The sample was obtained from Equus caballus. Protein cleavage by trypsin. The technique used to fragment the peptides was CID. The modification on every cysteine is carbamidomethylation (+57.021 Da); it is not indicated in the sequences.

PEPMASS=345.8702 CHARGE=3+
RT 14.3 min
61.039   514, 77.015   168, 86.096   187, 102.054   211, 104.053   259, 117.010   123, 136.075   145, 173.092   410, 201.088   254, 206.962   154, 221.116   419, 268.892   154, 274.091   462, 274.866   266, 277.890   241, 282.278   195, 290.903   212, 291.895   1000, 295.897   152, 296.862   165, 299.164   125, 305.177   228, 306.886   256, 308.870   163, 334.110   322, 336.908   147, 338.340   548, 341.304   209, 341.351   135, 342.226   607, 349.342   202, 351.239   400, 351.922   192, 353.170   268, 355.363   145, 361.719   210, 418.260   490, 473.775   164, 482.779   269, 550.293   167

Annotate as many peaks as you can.
- y5(2+), 305.18
- y6(2+), 361.72
- y7(2+), 418.26
- y8(2+), 482.78
- b2, 201.09
- y8-H2O(2+), 473.78
- a2, 173.09
- Imm-L/I, 86.10
- Imm-E, 102.05

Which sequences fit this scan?
AELLHSLPR, strong, 95%

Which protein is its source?
Actin like 9 (A0A3Q2HAZ2), residues 400 to 408.

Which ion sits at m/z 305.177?
m/z 305.177, ion y5(2+), the last 5 residues (HSLPR), charge 2+.

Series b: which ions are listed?
b2.

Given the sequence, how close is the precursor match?
Computed m/z 345.8697, giving +1.4 ppm error.